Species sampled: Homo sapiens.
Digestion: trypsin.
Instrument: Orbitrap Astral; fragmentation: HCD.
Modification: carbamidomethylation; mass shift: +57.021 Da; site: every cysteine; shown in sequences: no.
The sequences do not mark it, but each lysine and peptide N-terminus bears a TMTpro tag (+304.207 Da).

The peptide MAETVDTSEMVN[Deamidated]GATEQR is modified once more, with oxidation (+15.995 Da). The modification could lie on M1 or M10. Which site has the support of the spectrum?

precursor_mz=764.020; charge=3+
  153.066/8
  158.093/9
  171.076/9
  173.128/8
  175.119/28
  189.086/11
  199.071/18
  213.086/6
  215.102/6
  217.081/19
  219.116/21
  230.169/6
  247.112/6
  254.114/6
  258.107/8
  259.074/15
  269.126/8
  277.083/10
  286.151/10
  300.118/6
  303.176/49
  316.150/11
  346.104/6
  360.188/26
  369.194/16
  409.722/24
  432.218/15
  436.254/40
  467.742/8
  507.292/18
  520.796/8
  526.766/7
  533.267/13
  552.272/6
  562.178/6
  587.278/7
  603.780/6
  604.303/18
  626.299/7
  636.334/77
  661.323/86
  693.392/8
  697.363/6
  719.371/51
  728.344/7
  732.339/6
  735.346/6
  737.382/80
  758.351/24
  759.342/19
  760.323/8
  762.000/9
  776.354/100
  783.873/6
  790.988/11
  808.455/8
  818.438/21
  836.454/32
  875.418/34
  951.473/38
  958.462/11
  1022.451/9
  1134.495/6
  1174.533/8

M10 accounts for b1 at 436.254, b3 at 636.334 and b4 at 737.382, which M1 cannot do. So it is M10: MAETVDTSEM[Oxidation]VN[Deamidated]GATEQR.

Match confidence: 0.99
Peak assignments:
y1-17: 158.093
int. TS-18: 171.076
y1: 175.119
int. TS: 189.086
int. DT-18: 199.071
int. VD: 215.102
int. DT: 217.081
int. M[Oxidation]V-28: 219.116
int. M[Oxidation]V: 247.112
int. EQ: 258.107
int. EM[Oxidation]-18: 259.074
int. EM[Oxidation]: 277.083
y2-17: 286.151
y2: 303.176
int. TVD: 316.150
y3: 432.218
b1: 436.254
b2: 507.292
y4: 533.267
y5-17: 587.278
y5: 604.303
b3: 636.334
y6: 661.323
b4-18: 719.371
b4: 737.382
precursor-17(3+): 758.351
y7: 776.354
a5: 808.455
b5-18: 818.438
b5: 836.454
y8: 875.418
b6: 951.473
y9-64: 958.462
y9: 1022.451
y11-64: 1174.533